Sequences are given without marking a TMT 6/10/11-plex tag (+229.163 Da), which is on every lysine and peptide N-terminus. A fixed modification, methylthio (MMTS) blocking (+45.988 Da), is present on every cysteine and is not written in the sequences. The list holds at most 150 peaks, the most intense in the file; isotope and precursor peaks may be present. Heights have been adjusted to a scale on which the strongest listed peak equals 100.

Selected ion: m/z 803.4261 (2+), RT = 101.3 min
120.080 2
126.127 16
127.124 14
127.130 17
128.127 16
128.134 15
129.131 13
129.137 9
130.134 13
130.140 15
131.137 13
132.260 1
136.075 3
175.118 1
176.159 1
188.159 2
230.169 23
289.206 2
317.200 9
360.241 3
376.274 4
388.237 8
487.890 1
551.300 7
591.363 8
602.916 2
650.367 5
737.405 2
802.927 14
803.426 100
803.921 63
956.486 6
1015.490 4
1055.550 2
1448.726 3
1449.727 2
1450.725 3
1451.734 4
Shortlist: {"SAYVSYDSQK": "secure, 99%"}
Modifications: only the fixed ones | Matched intensity: 92% | Bond coverage: 7 of 9 | From protein: Transmembrane protein 106B (Tmem106b, Q6AYA5) | Protein positions: 131-140 | Order taken from the database: Y6-D7, S8-Q9
Annotation: 126.13 reporter; 127.12 reporter; 127.13 reporter; 128.13 reporter; 128.13 reporter; 129.13 reporter; 129.14 reporter; 130.13 reporter; 130.14 reporter; 131.14 reporter; 136.08 immonium Y; 230.17 intact tag; 289.21 a1+; 317.20 b1+; 360.24 a2+; 376.27 y1+; 388.24 b2+; 551.30 b3+; 591.36 y3+; 650.37 b4+; 737.41 b5+; 803.43 p++; 803.92 p++ isotope; 956.49 y6+; 1015.49 b7+; 1055.55 y7+

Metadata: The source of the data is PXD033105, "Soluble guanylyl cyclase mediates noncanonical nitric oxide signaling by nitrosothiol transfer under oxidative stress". The study covers Mus musculus and Rattus norvegicus. Enzyme used for proteolysis: trypsin. The data come from Q Exactive HF.